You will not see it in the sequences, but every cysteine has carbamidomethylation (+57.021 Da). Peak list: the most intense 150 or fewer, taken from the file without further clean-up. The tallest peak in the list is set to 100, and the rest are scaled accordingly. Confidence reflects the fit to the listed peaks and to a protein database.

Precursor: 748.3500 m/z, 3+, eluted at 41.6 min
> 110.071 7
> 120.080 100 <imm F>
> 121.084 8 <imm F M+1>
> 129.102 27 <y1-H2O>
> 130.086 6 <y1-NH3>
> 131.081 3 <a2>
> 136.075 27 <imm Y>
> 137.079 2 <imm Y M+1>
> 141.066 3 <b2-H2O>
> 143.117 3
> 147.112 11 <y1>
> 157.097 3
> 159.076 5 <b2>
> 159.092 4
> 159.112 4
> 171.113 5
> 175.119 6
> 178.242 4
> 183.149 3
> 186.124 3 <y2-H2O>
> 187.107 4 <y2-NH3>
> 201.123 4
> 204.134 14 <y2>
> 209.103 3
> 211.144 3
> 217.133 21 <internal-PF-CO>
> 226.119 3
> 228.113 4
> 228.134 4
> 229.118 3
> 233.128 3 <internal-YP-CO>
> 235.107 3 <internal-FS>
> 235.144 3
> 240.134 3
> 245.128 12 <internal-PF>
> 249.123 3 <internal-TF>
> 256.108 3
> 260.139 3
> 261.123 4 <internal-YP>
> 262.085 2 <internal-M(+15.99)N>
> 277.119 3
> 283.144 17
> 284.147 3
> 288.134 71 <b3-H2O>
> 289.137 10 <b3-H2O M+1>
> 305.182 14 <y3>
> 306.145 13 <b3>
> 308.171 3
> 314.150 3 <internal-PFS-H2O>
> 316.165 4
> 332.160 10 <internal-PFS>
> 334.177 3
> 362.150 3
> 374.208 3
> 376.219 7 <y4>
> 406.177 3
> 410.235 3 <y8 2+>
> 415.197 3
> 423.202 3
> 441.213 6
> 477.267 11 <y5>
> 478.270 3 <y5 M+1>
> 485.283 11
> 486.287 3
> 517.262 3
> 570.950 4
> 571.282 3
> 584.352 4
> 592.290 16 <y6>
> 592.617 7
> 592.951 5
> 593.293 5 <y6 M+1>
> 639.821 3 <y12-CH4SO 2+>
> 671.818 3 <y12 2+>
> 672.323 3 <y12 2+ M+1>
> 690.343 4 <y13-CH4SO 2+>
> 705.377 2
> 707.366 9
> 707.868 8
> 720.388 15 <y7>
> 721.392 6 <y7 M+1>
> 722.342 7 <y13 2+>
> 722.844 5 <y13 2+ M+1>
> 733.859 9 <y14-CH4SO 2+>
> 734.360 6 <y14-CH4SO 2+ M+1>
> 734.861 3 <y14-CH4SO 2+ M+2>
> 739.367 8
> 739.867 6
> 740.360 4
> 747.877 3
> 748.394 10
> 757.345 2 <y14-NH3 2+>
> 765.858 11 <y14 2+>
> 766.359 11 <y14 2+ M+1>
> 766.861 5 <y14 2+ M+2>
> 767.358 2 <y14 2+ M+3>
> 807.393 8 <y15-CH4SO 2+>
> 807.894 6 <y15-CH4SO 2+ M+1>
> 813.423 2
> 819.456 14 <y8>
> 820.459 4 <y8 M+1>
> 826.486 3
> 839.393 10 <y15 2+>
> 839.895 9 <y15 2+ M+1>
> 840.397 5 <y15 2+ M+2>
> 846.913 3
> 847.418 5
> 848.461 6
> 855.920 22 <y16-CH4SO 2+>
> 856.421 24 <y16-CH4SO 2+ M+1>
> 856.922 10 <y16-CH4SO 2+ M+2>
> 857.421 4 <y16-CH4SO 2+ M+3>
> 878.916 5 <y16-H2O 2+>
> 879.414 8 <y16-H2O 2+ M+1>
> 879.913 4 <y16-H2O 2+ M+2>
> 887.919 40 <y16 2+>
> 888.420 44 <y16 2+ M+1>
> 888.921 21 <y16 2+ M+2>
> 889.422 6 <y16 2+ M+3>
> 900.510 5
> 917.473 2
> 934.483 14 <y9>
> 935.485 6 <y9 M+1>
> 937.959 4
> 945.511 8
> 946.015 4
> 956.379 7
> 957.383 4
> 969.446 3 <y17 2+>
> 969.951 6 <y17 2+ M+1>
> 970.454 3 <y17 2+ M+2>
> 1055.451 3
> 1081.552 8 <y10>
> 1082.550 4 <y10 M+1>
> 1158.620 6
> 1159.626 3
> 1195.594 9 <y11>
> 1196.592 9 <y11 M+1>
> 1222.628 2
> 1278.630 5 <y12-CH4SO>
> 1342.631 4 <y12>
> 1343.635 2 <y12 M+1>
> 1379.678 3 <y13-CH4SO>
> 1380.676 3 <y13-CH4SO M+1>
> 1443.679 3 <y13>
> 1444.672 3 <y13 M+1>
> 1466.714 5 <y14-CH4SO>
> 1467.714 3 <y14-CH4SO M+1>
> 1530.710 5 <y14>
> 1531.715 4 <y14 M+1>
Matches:
- GTFYPFSTM(+15.99)NFDVKDTATGK | secure, 99%
Monoisotopic mass: 2242.0252 Da
Precursor mass error: +1.3 ppm
Explained intensity: 75%
Backbone bonds with an ion: 18 of 19
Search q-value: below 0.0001
Precursor neutral mass: 2242.028 Da

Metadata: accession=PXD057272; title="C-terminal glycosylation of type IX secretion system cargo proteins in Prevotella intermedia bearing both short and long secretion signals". Taxon: Prevotella intermedia ATCC 25611 = DSM 20706. The study characterises C-terminal glycosylation and signal cleavage of type IX secretion system cargo proteins in Prevotella intermedia, which carry short or long C-terminal signal domains. Membrane and outer membrane vesicle fractions were partially deglycosylated, separated by SDS-PAGE into gel segments and analysed by LC-MS/MS; culture fluid proteins below 10 kDa were analysed to locate cleavage sites. The digestion used trypsin. MS instrument: Orbitrap Fusion Lumos.